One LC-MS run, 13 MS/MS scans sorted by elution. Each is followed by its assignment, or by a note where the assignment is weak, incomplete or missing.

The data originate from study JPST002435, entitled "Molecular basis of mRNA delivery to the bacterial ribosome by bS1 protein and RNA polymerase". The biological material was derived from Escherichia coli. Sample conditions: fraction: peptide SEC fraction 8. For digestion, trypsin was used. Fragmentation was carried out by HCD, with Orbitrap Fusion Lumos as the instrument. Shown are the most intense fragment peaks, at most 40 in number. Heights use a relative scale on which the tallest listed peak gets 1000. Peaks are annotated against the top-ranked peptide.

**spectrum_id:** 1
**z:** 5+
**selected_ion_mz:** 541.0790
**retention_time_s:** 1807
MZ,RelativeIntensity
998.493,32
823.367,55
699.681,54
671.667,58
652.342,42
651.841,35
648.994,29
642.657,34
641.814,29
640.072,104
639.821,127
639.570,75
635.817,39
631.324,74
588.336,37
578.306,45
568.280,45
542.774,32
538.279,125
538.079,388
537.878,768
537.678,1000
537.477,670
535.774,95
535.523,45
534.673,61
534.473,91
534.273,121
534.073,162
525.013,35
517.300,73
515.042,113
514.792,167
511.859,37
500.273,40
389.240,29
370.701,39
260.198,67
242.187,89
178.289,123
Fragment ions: y2 = 260.198, y3 = 389.240, y4 = 517.300, y5 = 588.336, b10^2 = 578.306, b11^2 = 651.841, y2-H2O = 242.187, y4-NH3 = 500.273, y7-H2O^2 = 370.701, y11-H2O = 998.493, y12-H2O^2 = 568.280, y13-H2O^2 = 641.814, p-H2O^5 = 537.477, p-NH3^5 = 537.678, p-NH3^5 13C = 537.878, p-NH3^5 13C2 = 538.079, p-NH3^5 13C3 = 538.279, b11^2 13C = 652.342
Best candidate: KHNLPHNSLNFVFHGGSGST[-18.0106]AQEIK
Conf.: 15%
Close rivals: KHNLPHNSLNFVFHGGS[-18.0106]GSTAQEIK, 10%; KHNLPHNSLNFVFHGGSGS[-18.0106]TAQEIK, 10%; none of these, 65%
Precursor neutral mass: 2700.359 Da

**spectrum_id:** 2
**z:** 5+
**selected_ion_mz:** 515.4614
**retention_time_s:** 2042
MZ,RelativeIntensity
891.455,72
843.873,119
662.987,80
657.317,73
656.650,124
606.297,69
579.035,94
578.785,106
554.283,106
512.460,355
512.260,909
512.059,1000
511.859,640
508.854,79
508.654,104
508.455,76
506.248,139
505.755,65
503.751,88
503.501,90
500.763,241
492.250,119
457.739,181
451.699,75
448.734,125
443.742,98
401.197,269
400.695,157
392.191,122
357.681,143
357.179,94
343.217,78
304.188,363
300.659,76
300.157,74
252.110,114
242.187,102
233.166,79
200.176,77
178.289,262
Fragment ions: no assignments
Best candidate: no peptide assigned
Precursor neutral mass: 2572.271 Da

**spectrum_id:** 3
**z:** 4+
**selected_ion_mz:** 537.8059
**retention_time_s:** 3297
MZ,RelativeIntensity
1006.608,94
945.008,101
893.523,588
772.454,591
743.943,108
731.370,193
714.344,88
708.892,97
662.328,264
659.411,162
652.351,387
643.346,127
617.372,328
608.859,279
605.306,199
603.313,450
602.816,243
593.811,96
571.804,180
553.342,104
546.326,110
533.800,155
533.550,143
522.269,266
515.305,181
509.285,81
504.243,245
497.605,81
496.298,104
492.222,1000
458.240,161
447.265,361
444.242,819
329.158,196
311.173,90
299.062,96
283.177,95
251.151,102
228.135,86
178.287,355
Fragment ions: y5 = 546.326, y6 = 659.411, y8 = 893.523, y8^2 = 447.265, y9 = 1006.608, y10^2 = 553.342, y11^2 = 617.372, y14^2 = 743.943, y14^3 = 496.298, y15^2 = 772.454, y15^3 = 515.305, b3 = 329.158, b4 = 492.222, b5 = 605.306, b6 = 662.328, b9^2 = 458.240, b10^2 = 522.269, b11^2 = 571.804, b18^2 = 945.008, y11-NH3^2 = 608.859, p-NH3^4 = 533.550, int VQ = 228.135, int HI = 251.151, int T[-18.0106]VQ = 311.173, p-NH3^4 13C = 533.800
Best candidate: RGDYLGAT[-18.0106]VQVIPHITNAIK
Conf.: 85%
Close rivals: none of these, 15%
Monoisotopic mass: 2147.1851 Da
Precursor error: +4.4 ppm
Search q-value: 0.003
Precursor neutral mass: 2147.194 Da

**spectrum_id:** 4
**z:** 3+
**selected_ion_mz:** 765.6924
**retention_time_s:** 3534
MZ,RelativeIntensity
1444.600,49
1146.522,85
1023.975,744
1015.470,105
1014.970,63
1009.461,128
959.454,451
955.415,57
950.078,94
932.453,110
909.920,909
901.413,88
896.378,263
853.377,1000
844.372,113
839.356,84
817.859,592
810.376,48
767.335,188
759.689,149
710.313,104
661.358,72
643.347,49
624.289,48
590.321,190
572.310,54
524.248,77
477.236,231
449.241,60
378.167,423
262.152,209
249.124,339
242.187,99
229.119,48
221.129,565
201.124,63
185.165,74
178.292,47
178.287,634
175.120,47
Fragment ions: y1 = 175.120, y2 = 262.152, y4 = 524.248, y7 = 839.356, y8 = 896.378, y9 = 1009.461, y10 = 1146.522, y11^2 = 624.289, y13^2 = 710.313, y14^2 = 767.335, y15^2 = 817.859, y16^2 = 853.377, y17^2 = 909.920, y18^2 = 959.454, y19^2 = 1023.975, b2 = 249.124, b3 = 378.167, b4 = 477.236, b5 = 590.321, b6 = 661.358, y16-H2O^2 = 844.372, y17-NH3^2 = 901.413, y19-H2O^2 = 1014.970, y19-NH3^2 = 1015.470, b5-H2O = 572.310, b6-H2O = 643.347, a2 = 221.129, a4 = 449.241, p-H2O^3 = 759.689, int EV-CO = 201.124, int EV = 229.119
Best candidate: TFEVLATNGDTHLGGE[+14.0157]DFDSR
Conf.: 60%
Close rivals: TFEVLATNGDTHLGGED[+14.0157]FDSR, 25%; none of these, 15%
Precursor neutral mass: 2294.055 Da

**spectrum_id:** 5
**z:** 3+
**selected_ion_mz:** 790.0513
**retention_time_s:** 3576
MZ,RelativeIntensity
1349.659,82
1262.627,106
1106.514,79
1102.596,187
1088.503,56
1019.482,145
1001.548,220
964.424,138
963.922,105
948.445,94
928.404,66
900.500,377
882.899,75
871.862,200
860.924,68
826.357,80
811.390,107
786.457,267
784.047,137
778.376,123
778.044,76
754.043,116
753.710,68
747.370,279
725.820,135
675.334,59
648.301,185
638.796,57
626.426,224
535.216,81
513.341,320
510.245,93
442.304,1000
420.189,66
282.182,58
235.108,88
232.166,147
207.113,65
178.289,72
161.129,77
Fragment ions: y7 = 786.457, y8 = 900.500, y9 = 1001.548, y10 = 1102.596, y11 = 1262.627, y12 = 1349.659, y12^2 = 675.334, y15^2 = 811.390, y16^2 = 860.924, b2 = 235.108, b4 = 420.189, b5 = 535.216, b6 = 648.301, b7 = 747.370, b9 = 948.445, b10 = 1019.482, b11 = 1106.514, b11-H2O = 1088.503, a2 = 207.113, p-H2O^3 = 784.047, int LAP = 282.182
Best candidate: YAGQDIVSNASC[+57.0215]TTNC[+71.0371]LAPLAK
Conf.: 65%
Close rivals: none of these, 35%
Precursor neutral mass: 2367.132 Da

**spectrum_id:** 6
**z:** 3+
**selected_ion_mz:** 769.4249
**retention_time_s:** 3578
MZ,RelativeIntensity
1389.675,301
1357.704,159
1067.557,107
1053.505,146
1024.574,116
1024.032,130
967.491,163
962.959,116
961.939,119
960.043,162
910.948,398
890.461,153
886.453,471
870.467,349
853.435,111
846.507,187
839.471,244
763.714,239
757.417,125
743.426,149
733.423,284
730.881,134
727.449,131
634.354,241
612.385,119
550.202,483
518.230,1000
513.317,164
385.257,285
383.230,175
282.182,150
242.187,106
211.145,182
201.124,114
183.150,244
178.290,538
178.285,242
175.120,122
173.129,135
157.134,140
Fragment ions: y1 = 175.120, y6 = 634.354, y7 = 733.423, y8 = 846.507, y16^2 = 839.471, y18^2 = 960.043, b15^2 = 730.881
Best candidate: GTTGAIQPHINVGDVLVTTASVR
Conf.: 90%
Monoisotopic mass: 2305.2390 Da
Precursor error: +6.0 ppm
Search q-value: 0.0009
Precursor neutral mass: 2305.253 Da

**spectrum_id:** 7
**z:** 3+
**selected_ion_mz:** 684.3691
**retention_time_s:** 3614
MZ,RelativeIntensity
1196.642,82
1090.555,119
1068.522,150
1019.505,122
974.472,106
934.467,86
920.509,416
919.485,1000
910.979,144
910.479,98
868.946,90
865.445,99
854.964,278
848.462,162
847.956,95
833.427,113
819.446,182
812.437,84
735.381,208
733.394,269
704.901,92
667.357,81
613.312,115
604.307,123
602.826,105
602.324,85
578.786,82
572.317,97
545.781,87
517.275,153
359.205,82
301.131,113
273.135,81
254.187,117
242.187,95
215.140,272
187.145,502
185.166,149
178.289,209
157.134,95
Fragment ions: y3 = 359.205, y5 = 572.317, y6 = 735.381, y7 = 848.462, b8 = 865.445, b10 = 1090.555, b10^2 = 545.781, b11^2 = 602.324, a2 = 157.134, b11^2 13C = 602.826
Best candidate: AIAE[+14.0157]HTDLPQILYNVPSR
Conf.: 25%
Close rivals: AIAEHTD[+14.0157]LPQILYNVPSR, 10%; none of these, 65%
Precursor neutral mass: 2050.085 Da

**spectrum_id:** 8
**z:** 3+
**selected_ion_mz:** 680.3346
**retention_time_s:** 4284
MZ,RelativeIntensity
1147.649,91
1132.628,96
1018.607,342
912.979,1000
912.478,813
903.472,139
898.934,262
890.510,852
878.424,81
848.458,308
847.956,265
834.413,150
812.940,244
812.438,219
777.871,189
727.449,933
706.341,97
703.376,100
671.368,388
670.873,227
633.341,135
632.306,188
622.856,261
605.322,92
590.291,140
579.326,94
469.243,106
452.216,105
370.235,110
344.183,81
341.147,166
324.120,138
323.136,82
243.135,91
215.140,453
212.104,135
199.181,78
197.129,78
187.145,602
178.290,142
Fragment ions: y6 = 633.341, y8 = 878.424, y12^2 = 706.341, y13^2 = 777.871, y14^2 = 834.413, y15^2 = 898.934, b2 = 243.135, a2 = 215.140, a3 = 344.183
Best candidate: EIELE[+14.0157]DKFE[+14.0157]NMGAQMVK
Conf.: 25%
Close rivals: EIELE[+14.0157]D[+14.0157]KFENMGAQMVK, 10%; none of these, 65%
Precursor neutral mass: 2037.982 Da

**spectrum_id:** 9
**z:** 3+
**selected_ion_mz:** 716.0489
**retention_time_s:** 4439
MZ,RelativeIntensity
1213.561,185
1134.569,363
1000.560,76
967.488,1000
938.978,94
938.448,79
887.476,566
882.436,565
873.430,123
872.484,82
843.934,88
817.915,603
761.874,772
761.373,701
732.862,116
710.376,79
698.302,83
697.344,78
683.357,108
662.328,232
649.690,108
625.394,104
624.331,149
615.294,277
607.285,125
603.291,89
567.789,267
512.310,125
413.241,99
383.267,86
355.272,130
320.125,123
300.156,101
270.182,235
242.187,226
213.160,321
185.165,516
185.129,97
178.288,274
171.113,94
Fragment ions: y5 = 662.328, y7 = 887.476, y8 = 1000.560, y11^2 = 697.344, y12^2 = 732.862, y13^2 = 761.373, y14^2 = 817.915, y15^2 = 882.436, y16^2 = 938.978, y17^2 = 967.488, b2 = 213.160, b3 = 270.182, b4 = 383.267, b5 = 512.310, b6 = 625.394, y15-H2O^2 = 873.430, a2 = 185.165, a3 = 242.187, a4 = 355.272, p-NH3^3 = 710.376, int LG = 171.113, int GLE = 300.156, int LGLE = 413.241, y13^2 13C = 761.874
Best candidate: VLGLELGADDYLPKPFND[+14.0157]R
Conf.: 80%
Close rivals: VLGLELGADDYLPKPFNDR[+14.0157], 10%
Precursor neutral mass: 2145.125 Da

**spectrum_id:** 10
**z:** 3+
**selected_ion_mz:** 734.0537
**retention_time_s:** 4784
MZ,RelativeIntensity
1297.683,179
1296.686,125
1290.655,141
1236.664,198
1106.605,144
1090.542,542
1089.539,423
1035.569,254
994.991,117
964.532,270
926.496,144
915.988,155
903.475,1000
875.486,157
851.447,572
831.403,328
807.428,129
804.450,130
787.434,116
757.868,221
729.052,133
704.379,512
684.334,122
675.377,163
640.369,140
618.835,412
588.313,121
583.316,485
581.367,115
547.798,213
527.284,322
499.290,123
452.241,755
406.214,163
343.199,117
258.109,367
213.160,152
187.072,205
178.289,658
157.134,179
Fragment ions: y8 = 903.475, y8^2 = 452.241, y10 = 1089.539, b2 = 187.072, b3 = 258.109, b6 = 527.284, b7 = 640.369, b14 = 1296.686, a6 = 499.290, int TQL = 343.199, y10 13C = 1090.542, b14 13C = 1297.683
Best candidate: GEAIGVIAAQSIGEPGTQLTMR picked at isotope +1
Conf.: 85%
Close rivals: none of these, 15%
Monoisotopic mass: 2198.1365 Da
Precursor neutral mass: 2199.139 Da (M+1 peak)

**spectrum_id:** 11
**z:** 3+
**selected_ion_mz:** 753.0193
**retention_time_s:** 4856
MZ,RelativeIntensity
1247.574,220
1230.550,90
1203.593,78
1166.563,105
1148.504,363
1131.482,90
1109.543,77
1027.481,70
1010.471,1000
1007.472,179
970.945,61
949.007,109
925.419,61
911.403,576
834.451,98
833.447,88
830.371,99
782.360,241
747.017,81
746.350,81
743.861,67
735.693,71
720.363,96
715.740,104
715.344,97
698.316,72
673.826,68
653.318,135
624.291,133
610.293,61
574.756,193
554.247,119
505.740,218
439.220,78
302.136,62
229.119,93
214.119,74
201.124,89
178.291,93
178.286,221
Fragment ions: no assignments
Best candidate: not identified
Precursor neutral mass: 2256.036 Da

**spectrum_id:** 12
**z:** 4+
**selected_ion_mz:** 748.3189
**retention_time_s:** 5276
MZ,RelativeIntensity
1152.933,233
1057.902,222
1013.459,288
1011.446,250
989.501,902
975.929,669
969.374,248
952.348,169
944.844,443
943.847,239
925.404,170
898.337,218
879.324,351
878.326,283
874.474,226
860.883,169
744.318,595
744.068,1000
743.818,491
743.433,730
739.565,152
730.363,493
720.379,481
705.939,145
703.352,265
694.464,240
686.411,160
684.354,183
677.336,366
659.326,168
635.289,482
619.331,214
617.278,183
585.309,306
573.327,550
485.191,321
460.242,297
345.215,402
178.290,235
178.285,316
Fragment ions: y3 = 345.215, y4 = 460.242, y5 = 573.327, y6 = 686.411, y7 = 743.433, y8 = 874.474, y9 = 989.501, y15^2 = 860.883, y16^2 = 925.404, y17^2 = 975.929, y18^2 = 1011.446, b9 = 898.337, b10 = 969.374, b10-NH3 = 952.348, p-H2O^4 = 743.818, p-NH3^4 = 744.068, p-NH3^4 13C = 744.318
Best candidate: GGDGNYGYNAATEEYGNMIDMGILDPTK plus an aluminium ion in place of three protons (+23.958 Da), site not determined
Conf.: 40%
Close rivals: none of these, 60%
Precursor neutral mass: 2989.246 Da

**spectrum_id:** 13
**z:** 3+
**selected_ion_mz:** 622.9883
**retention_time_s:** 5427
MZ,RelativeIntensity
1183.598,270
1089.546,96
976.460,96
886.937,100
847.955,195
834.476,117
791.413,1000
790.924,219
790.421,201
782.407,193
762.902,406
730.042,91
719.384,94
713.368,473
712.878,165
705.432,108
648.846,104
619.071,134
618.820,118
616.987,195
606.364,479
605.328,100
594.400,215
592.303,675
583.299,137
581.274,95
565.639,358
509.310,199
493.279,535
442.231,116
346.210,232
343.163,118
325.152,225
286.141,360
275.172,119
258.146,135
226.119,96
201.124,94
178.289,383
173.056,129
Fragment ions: y2 = 275.172, y3 = 346.210, y4 = 493.279, y5 = 606.364, y6 = 705.432, y7 = 834.476, y10 = 1183.598, y10^2 = 592.303, y11^2 = 648.846, y12^2 = 713.368, y13^2 = 762.902, y14^2 = 791.413, y15^2 = 847.955, y15^3 = 565.639, b2 = 173.056, b3 = 286.141, b4 = 343.163, b5 = 442.231, y10-H2O^2 = 583.299, y14-H2O^2 = 782.407, b4-H2O = 325.152, a3 = 258.146, p-H2O^3 = 616.987
Best candidate: GDLGVEIPVEEVIFAQK + an aluminium ion in place of three protons (+23.958 Da) (site open)
Conf.: 90%
Precursor neutral mass: 1865.943 Da